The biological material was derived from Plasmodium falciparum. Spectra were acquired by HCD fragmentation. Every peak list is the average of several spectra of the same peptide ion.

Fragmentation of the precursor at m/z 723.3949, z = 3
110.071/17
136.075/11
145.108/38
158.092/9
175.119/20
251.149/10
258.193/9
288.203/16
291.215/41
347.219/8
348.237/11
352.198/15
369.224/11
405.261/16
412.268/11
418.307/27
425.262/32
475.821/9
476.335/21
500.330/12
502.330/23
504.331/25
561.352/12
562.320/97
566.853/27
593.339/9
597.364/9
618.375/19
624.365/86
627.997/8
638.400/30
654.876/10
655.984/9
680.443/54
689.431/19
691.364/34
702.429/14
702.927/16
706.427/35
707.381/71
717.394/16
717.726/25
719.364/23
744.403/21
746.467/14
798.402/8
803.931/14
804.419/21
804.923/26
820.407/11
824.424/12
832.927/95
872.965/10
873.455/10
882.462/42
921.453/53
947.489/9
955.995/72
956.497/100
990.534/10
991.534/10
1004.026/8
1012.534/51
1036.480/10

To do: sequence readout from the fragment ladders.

The precursor ion (m/z 723.3949, charge 3+) has a neutral mass of 2167.163 Da.

y ions: C-terminus first, starting mass water plus a proton (19.018):
y1 175.119: +156.101 = R
y2 288.203: +113.084 = L/I
y3 425.262: +137.059 = H
y4 562.320: +137.058 = H
y5 691.364: +129.044 = E
y6 820.407: +129.043 = E
y7 921.453: +101.046 = T
y8 1036.480: +115.027 = D
Final y -> MH+: 1131.69 = an unassigned stretch

Start at 1.007 (a proton) and follow the b series from the N-terminus:
b1 258.193: +257.186 = L/I with the terminal +144.10
b2 405.261: +147.068 = F
b3 504.331: +99.070 = V
b4 561.352: +57.021 = G
b5 618.375: +57.023 = G

Given the precursor mass, the b ion at 618.375 and the y ion at 1036.480 break bonds that are 514.32 apart: an unassigned stretch

These steps get as far as (itraq4)-LFVGG<514.32>DTEEHHLR, leaving the gaps open. L is written for L/I.

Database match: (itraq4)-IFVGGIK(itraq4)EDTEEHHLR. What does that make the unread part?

514.32 Da is IK(itraq4)E, whose residues add up to 514.324.
Whole peptide: calculated 2167.163 Da, measured 2167.163.

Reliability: very high
Fragment assignments: {"Imm-H": 110.07, "cleaved tag": 145.11, "y1-17": 158.09, "y1": 175.12, "int HL": 251.15, "b1": 258.19, "y2": 288.20, "b2": 405.26, "y3": 425.26, "a3": 476.34, "int GGIK(itraq4)": 500.33, "b7(2+)": 502.33, "b3": 504.33, "b4": 561.35, "y4": 562.32, "b8(2+)": 566.85, "b5": 618.38, "b9(2+)": 624.37, "y5": 691.36, "parent-18(3+)": 717.39, "parent-17(3+)": 717.73, "y10(2+)": 719.36, "b12(2+)": 803.93, "y12(2+)": 804.42, "y12(2+) isotope": 804.92, "y6": 820.41, "y13(2+)": 832.93, "y14-18(2+)": 873.46, "y14(2+)": 882.46, "y7": 921.45, "y15-17(2+)": 947.49, "y15(2+)": 956.00, "y15(2+) isotope": 956.50, "y8": 1036.48}